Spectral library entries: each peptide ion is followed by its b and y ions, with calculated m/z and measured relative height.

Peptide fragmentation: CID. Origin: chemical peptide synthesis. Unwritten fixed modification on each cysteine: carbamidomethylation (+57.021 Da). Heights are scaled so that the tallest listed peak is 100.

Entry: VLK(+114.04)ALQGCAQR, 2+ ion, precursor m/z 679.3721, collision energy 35
213.160 1 b2
303.178 6 y2
374.215 11 y3
384.242 4 b6++
412.753 1 b7++
455.298 50 b3
526.335 17 b4
528.287 1 b9++
534.245 11 y4
573.296 100 y9++
591.267 72 y5
592.316 14 b10++
629.838 23 y10++
639.419 32 b5
719.325 50 y6
767.477 29 b6
824.499 5 b7
832.409 40 y7
903.447 81 y8
984.530 6 b8
1055.567 7 b9
1145.584 6 y9
1183.625 8 b10

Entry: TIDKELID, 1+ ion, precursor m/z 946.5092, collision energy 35
458.261 4 b4
587.304 11 b5
617.350 3 y5
700.388 30 b6
732.377 5 y6
813.472 100 b7

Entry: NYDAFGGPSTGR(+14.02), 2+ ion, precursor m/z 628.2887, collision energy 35
189.135 2 y1
246.156 5 y2
278.114 20 b2
294.659 1 y6++
347.204 4 y3
393.140 16 b3
396.704 2 y8++
432.222 1 y9++
434.236 2 y4
464.178 29 b4
489.736 6 y10++
531.289 33 y5
571.267 8 y11++
588.310 40 y6
611.246 65 b5
645.331 100 y7
668.267 13 b6
725.289 11 b7
792.400 59 y8
822.342 1 b8
863.437 24 y9
909.374 3 b9
978.464 49 y10
1010.421 4 b10
1067.443 1 b11